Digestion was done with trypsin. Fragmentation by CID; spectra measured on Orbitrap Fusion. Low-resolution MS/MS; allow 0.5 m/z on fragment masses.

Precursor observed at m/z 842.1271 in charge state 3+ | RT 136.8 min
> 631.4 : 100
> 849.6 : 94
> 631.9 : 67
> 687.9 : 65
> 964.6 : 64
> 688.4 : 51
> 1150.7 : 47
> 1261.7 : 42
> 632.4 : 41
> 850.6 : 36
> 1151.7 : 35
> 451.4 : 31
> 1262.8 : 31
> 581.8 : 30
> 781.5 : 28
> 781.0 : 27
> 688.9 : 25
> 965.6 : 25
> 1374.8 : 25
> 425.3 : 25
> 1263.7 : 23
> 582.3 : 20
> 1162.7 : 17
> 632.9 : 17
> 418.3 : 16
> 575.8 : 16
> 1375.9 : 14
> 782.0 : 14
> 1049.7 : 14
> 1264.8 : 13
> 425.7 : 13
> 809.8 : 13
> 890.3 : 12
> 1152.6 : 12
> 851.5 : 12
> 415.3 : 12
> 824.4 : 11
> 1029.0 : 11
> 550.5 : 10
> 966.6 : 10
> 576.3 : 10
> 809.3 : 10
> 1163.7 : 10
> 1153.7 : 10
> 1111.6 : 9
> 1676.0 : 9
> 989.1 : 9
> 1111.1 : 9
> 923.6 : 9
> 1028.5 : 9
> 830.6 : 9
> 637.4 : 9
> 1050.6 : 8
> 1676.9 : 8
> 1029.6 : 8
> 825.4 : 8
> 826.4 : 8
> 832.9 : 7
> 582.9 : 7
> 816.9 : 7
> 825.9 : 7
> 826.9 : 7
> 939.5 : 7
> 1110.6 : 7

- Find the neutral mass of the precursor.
  2523.359 Da, i.e. (m/z − 1.00728) × 3.

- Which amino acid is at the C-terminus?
  Lysine, i.e. K.

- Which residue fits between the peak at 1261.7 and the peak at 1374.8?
  Delta = 113.1; match: leucine or isoleucine (L/I) (residue mass 113.1).

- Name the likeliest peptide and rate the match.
  [iTRAQ8plex]-ISVGSDADLVIWDPDSVK[iTRAQ8plex]
How sure: 0.99

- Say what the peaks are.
  b(1)+	418.3
y(5)++	425.3
y(1)+	451.4
y(2)+	550.5
y(7)++	575.8
b(9)++	581.8
b(10)++	631.4
y(3)+	637.4
b(11)++	687.9
b(12)++	781.0
y(5)+	849.6
y(5)+ isotope	850.6
y(14)-H2O++	923.6
y(6)+	964.6
y(6)+ isotope	965.6
b(17)-H2O++	1028.5
b(8)+	1049.7
b(8)+ isotope	1050.6
y(7)+	1150.7
y(7)+ isotope	1151.7
b(9)+	1162.7
b(9)+ isotope	1163.7
b(10)+	1261.7
b(10)+ isotope	1262.8
y(8)+	1263.7
y(8)+ isotope	1264.8
b(11)+	1374.8
b(11)+ isotope	1375.9
b(13)+	1676.0
b(13)+ isotope	1676.9

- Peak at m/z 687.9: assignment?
  The ion at m/z 687.9 is b(11)++, corresponding to the first 11 residues (ISVGSDADLVI), charge 2+.

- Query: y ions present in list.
  y1, y2, y3, y5, y6, y7 and y8.

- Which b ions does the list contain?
  b1, b8, b9, b10, b11, b12 and b13.

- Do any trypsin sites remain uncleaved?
  No missed cleavages.